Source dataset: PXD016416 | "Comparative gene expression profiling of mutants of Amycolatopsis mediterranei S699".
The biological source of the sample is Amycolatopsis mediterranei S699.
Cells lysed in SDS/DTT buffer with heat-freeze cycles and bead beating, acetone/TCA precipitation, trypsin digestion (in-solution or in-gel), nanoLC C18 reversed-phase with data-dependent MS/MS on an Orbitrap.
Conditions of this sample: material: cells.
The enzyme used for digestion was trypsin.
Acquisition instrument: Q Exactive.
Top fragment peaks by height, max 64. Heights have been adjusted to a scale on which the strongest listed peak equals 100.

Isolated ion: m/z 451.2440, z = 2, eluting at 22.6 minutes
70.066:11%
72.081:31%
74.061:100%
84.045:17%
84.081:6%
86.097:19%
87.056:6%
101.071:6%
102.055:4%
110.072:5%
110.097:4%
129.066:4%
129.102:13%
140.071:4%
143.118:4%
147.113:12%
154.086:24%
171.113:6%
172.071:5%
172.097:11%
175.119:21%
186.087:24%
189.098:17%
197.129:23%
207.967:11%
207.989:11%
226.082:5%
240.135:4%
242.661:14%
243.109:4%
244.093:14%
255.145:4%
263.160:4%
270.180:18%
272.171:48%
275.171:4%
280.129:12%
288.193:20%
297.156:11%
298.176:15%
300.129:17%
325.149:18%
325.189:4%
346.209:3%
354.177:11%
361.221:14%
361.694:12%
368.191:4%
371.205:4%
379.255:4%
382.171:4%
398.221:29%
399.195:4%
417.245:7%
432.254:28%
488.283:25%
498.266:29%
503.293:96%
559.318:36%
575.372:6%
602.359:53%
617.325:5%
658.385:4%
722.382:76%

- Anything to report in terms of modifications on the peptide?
  None to report.

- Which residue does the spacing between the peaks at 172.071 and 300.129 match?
  The step is 128.058; glutamine (Q) has residue mass 128.059 and matches it.

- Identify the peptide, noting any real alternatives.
  GGGQVAAVSR - probable

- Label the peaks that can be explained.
  V immonium 72.081, Q-NH3 immonium 84.045, a2 87.056, Q immonium 101.071, b3 172.071, y1 175.119, internal GGQ 243.109, b4 300.129, y3 361.221, a5 371.205, b5-NH3 382.171, b5 399.195, y4 432.254, y5 503.293, y6 602.359

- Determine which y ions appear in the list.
  y1, y3, y4, y5 and y6.

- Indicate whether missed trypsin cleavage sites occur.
  No.